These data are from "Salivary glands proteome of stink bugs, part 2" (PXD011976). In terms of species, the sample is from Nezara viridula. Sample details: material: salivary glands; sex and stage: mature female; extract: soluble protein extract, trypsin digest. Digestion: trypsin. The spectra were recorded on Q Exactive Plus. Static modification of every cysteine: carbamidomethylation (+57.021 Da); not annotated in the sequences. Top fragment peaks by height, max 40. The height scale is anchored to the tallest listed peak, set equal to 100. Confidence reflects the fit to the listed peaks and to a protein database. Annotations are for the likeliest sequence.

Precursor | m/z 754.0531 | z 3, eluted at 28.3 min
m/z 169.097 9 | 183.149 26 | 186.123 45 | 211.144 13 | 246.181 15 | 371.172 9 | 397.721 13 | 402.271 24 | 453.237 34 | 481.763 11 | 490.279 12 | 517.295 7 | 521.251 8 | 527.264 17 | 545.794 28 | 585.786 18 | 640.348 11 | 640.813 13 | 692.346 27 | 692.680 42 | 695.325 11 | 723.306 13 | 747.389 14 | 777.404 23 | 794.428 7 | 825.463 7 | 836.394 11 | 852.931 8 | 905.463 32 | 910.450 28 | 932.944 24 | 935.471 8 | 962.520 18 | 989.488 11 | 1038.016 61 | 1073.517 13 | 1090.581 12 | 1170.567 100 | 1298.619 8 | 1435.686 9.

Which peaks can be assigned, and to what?
246.18	y2 +VK
402.27	y4 +GV
517.30	y5 +D
747.39	y7 +TE
910.45	y8 +Y
1073.52	y9 +Y
1170.57	y10 +P
585.79	y10++
1298.62	y11 +Q
1435.69	y12 +H
852.93	y15++ +GVI
932.94	y16++ +C
989.49	y17++ +L
1038.02	y18++ +P
692.35	y18+++
186.12	b2 +GK
825.46	b8
962.52	b9 +H
481.76	b9++
1090.58	b10 +Q
545.79	b10++
640.81	y11-H2O++
169.10	b2-NH3
183.15	internal PL-CO
211.14	internal PL
371.17	internal PLC
527.26	internal PLCGV
640.35	internal PLCGVI
692.68	y18+++ M+1

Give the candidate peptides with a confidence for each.
GKPLCGVIHQPYYTEDGVVK - almost certain